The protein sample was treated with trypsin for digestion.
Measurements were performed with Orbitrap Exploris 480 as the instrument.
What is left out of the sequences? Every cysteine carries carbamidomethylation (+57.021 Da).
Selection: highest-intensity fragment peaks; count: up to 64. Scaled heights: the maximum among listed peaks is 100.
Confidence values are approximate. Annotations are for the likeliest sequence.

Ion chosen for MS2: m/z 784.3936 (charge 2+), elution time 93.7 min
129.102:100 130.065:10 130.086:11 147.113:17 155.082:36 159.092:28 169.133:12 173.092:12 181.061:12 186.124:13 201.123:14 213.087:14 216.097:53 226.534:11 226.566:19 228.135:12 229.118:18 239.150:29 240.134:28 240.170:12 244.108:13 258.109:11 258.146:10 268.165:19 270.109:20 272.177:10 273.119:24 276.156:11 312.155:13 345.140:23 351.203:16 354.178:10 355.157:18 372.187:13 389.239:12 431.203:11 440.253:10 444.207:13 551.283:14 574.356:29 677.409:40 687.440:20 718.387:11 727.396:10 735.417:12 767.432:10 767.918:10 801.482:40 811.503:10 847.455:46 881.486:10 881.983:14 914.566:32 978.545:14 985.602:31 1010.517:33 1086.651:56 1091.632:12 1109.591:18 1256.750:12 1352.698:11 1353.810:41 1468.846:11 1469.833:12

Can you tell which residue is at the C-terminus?
It is lysine (K).

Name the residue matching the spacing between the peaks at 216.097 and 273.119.
The gap equals 57.022 and corresponds to glycine (G), which has a residue mass of 57.021.

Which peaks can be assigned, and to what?
147.113	y1
847.455	y7
1010.517	y8
1109.591	y9
1352.698	y11
216.097	b2
273.119	b3
129.102	y1-H2O
130.086	y1-NH3
159.092	imm W

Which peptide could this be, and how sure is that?
SQGWVYPVDEFLK
Confidence: 0.99
Runners-up: -

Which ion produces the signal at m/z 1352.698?
That peak, m/z 1352.698, is y11: the last 11 residues (GWVYPVDEFLK), charge 1+.